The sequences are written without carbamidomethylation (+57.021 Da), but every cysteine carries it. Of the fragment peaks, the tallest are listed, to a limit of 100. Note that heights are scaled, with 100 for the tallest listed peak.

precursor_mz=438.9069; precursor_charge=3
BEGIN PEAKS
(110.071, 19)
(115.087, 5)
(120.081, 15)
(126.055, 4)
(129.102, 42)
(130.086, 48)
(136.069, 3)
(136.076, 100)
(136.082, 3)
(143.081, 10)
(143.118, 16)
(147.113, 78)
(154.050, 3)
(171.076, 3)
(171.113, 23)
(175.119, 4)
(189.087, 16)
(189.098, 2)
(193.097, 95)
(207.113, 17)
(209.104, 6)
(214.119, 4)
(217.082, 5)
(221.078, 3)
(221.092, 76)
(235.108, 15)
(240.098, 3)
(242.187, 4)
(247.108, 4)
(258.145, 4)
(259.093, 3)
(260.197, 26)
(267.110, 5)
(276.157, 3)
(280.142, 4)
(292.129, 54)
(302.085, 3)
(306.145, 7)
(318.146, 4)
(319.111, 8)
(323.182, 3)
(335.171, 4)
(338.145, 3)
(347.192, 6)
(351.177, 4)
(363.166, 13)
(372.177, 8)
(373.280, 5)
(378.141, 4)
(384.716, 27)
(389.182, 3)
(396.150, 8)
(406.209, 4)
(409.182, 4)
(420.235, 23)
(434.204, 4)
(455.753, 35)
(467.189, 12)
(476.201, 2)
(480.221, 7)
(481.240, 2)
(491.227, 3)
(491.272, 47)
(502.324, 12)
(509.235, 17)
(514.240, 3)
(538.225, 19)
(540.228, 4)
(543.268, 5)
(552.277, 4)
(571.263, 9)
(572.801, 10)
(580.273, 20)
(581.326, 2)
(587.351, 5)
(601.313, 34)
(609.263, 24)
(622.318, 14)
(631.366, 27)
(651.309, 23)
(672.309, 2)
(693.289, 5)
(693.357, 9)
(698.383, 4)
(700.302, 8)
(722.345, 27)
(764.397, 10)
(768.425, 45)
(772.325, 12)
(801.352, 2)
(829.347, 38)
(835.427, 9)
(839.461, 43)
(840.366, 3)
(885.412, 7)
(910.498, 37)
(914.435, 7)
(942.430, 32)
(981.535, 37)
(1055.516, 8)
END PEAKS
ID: IGYAAAHEEIIK
Probability correct: 0.99
PTMs: none
Calculated mass: 1313.6980 Da
Mass error: +0.7 ppm
Measured neutral mass: 1313.699 Da
Order not fixed by the main ion series: none
What each peak is: 136.08 is Y immonium | 193.10 is internal GY-CO | 147.11 is y1 | 221.09 is internal GY | 292.13 is internal GYA | 130.09 is y1-NH3 | 491.27 is y9(2+) | 768.43 is y6 | 839.46 is y7 | 129.10 is y1-H2O | 910.50 is y8 | 981.54 is y9 | 455.75 is y8(2+) | 601.31 is y11(2+) | 942.43 is b9 | 631.37 is y5 | 384.72 is y6(2+) | 260.20 is y2 | 171.11 is b2 | 420.24 is y7(2+) | 110.07 is H immonium | 509.24 is internal HEEI | 207.11 is internal YA-CO | 143.12 is a2 | 235.11 is internal YA | 363.17 is internal GYAA | 467.19 is internal AHEE | 502.32 is y4 | 143.08 is internal AA | 572.80 is y10(2+) | 1055.52 is b10 | 372.18 is internal EEI | 396.15 is internal HEE | 914.44 is a9 | 306.15 is internal YAA | 209.10 is internal AH | 373.28 is y3 | 267.11 is internal HE | 115.09 is internal AA-CO | 409.18 is internal AAHE | 242.19 is y2-H2O | 351.18 is internal AAAH | 280.14 is internal AAH | 378.14 is internal HEE-H2O | 214.12 is internal AAA | 259.09 is internal EE | 338.15 is internal AHE

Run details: The digest was prepared with trypsin. Fragmentation by HCD; spectra measured on Orbitrap Exploris 480.